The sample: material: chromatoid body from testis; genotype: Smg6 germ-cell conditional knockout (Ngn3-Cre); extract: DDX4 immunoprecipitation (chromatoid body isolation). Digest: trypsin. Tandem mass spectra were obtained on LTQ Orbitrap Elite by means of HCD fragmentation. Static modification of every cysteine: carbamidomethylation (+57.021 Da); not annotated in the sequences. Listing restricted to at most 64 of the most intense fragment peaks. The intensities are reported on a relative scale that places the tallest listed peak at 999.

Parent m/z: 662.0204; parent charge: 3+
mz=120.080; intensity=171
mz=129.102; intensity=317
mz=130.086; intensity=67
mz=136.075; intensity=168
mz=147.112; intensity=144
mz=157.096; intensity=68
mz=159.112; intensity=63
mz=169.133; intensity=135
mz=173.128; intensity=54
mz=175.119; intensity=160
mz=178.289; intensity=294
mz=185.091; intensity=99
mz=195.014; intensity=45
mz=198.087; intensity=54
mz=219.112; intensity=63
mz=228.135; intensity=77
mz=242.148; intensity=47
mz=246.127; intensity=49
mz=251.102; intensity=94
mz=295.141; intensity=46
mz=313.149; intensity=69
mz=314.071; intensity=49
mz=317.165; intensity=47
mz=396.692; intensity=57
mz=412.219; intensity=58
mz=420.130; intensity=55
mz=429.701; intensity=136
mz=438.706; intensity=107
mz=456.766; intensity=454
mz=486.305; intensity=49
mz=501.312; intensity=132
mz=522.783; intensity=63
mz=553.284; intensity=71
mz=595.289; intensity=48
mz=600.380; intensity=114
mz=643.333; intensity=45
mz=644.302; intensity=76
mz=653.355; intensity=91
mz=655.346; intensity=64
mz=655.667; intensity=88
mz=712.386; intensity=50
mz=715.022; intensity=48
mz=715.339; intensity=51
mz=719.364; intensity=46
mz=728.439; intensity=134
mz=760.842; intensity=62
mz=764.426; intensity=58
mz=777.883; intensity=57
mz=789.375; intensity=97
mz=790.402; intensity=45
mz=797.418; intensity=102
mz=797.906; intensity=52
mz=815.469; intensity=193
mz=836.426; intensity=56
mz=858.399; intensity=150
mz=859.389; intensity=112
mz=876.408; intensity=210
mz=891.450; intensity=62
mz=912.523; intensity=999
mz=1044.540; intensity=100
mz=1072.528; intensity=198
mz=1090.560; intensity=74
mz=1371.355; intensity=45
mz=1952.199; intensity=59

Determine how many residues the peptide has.
17 residues in total.

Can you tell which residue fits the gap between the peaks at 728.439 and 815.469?
The difference is 87.030, which corresponds to serine (S), residue mass 87.032.

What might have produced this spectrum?
* KLCCVQSPVPSQVINVR (prob. 99%)

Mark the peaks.
912.523 → y8
456.766 → y8++
876.408 → b7
1072.528 → b9
815.469 → y7
175.119 → y1
858.399 → b7-H2O
429.701 → b7-H2O++
728.439 → y6
501.312 → y4
600.380 → y5
438.706 → b7++
185.091 → int SP
789.375 → b6
228.135 → int VQ
313.149 → int QSP
157.096 → int SP-CO
412.219 → int VQSP
295.141 → int QSP-H2O
790.402 → b14-NH3++

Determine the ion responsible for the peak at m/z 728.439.
That's y6 at m/z 728.439, in other words the last 6 residues (QVINVR), charge 1+.

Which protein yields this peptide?
Piwi-like protein 2 (Piwil2, Q8CDG1), residues 684 to 700.

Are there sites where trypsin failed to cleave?
The enzyme failed to cut after K1, giving a count of 1.

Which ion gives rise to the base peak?
Ion y8 is the peak at m/z 912.523: the last 8 residues (PSQVINVR), charge 1+.